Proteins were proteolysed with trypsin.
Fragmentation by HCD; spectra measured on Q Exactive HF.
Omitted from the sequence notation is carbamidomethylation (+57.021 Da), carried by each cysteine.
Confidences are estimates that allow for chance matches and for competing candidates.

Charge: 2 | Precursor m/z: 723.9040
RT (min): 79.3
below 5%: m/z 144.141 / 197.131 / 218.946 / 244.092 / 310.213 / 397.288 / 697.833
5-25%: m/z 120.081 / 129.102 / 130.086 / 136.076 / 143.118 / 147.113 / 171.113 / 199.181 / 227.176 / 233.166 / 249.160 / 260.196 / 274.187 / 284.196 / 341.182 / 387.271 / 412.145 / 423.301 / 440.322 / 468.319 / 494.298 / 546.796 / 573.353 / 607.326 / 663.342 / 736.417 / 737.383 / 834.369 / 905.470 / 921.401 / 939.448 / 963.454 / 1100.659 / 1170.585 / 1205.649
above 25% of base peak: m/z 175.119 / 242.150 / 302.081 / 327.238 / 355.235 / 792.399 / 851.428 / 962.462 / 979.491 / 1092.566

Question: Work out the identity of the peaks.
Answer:
147.113,y1
260.196,y2
494.298,y4
737.383,y6
851.428,y7
979.491,y8
1092.566,y9
546.796,y9^2+
1205.649,y10
242.150,b3
355.235,b4
468.319,b5
129.102,y1-18
130.086,y1-17
962.462,y8-17
1170.585,b11-17
327.238,a4
440.322,a5
143.118,internal GL-28
171.113,internal GL
199.181,internal LL-28
227.176,internal LL
244.092,internal QD
284.196,internal GLL
136.076,immonium Y

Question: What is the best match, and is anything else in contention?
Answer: AGLLLQNQDAYLK
How sure: 0.99
Not ruled out: none

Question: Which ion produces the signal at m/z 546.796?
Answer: The peak at m/z 546.796 comes from y9^2+, that is, the last 9 residues (LQNQDAYLK), charge 2+.

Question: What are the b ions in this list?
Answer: b3, b4 and b5.

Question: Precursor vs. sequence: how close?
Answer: Since the calculated m/z is 723.9012, the error works out to +3.9 ppm.